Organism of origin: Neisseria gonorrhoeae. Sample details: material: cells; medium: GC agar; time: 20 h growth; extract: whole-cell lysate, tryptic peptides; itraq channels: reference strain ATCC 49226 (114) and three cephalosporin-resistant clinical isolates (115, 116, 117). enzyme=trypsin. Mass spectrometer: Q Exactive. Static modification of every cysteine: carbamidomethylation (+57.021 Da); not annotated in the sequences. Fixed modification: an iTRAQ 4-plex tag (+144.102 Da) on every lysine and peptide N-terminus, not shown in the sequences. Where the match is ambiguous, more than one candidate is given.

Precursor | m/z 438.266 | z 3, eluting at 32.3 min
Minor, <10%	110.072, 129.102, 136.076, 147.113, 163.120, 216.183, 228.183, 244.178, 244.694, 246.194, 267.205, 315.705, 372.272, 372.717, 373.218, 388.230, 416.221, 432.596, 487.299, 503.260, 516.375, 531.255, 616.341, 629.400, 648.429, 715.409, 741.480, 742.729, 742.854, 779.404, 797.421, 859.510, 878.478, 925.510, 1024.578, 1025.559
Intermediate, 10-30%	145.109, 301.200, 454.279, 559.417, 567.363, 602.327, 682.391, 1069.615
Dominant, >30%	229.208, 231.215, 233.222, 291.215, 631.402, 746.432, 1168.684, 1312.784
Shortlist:
1. VKDDLYK (0.99)
Modifications: only the fixed ones
Chemical formula: C52[13C]9H101N12[15N]3O16
Cleavages seen: 6 of 6
Neutral mass: 1311.776 Da
Order not shown by the fragments: none
Peaks accounted for: 136.076 = Imm-Y; 145.109 = cleaved tag; 216.183 = a1; 244.178 = b1; 291.215 = y1; 388.230 = int. KD; 432.596 = precursor-NH3³⁺; 454.279 = y2; 503.260 = int. KDD; 516.375 = b2; 567.363 = y3; 616.341 = int. KDDL; 631.402 = b3; 682.391 = y4; 746.432 = b4; 779.404 = y5-H2O; 797.421 = y5; 859.510 = b5; 1069.615 = y6; 1312.784 = precursor